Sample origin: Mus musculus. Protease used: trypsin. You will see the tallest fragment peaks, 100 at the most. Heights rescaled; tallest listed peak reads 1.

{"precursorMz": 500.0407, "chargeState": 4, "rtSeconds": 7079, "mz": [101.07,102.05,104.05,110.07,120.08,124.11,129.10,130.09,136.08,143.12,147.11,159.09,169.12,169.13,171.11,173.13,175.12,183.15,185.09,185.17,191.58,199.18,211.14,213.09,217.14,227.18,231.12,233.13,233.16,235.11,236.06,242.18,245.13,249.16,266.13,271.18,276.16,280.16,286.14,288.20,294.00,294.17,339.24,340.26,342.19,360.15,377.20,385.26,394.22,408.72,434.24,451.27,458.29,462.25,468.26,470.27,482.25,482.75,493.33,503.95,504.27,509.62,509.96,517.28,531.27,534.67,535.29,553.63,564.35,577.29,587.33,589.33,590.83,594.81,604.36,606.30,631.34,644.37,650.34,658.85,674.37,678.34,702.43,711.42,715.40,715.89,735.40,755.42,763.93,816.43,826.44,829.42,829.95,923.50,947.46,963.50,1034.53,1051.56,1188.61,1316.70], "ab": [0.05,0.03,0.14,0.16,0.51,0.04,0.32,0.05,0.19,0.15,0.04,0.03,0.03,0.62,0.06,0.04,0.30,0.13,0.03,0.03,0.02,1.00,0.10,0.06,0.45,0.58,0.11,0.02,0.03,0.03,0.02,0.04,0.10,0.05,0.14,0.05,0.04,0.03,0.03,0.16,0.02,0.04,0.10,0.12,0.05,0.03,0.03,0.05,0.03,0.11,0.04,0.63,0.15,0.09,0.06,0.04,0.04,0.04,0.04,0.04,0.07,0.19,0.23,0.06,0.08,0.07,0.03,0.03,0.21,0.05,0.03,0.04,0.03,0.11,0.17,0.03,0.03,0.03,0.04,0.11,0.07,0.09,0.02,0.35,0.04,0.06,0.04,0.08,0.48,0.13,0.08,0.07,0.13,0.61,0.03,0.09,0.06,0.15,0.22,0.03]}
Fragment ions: 175.12 (y1+ +R), 288.20 (y2+ +L), 451.27 (y3+ +Y), 564.35 (y4+ +I), 711.42 (y5+ +F), 826.44 (y6+ +D), 923.50 (y7+ +P), 462.25 (y7++), 1051.56 (y8+ +Q), 1188.61 (y9+ +H), 594.81 (y9++), 1316.70 (y10+ +K), 658.85 (y10++), 715.40 (y11++ +L), 763.93 (y12++ +P), 509.62 (y12+++), 227.18 (b2+ +LL), 340.26 (b3+ +L), 271.18 (y2-NH3+), 434.24 (y3-NH3+), 1034.53 (y8-NH3+), 517.28 (y8-H2O++), 755.42 (y12-NH3++), 199.18 (a2+), 183.15 (int(PL-CO)), 185.09 (int(PD-CO)), 211.14 (int(PL)), 213.09 (int(PD)), 217.14 (int(LM-CO)), 242.18 (int(LK)), 245.13 (int(LM)), 266.13 (int(HQ)), 339.24 (int(PLK)), 342.19 (int(LMP)), 360.15 (int(PDF)), 394.22 (int(KHQ)), 604.36 (int(PLKHQ)), 101.07 (Q immonium), 104.05 (M immonium), 110.07 (H immonium), 120.08 (F immonium), 136.08 (Y immonium), 509.96 (y12+++ isotope)
Interpretation: LLLMPLKHQPDFIYLR
Conf.: 0.99
Could also be: -
Elemental formula: C96H153N23O21S
Error: +0.2 ppm
Intensity explained: 69%
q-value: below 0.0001
Source protein: Electrogenic sodium bicarbonate cotransporter 1 (Slc4a4, O88343)
Protein's organism: Mus musculus
Order not shown by the fragments: none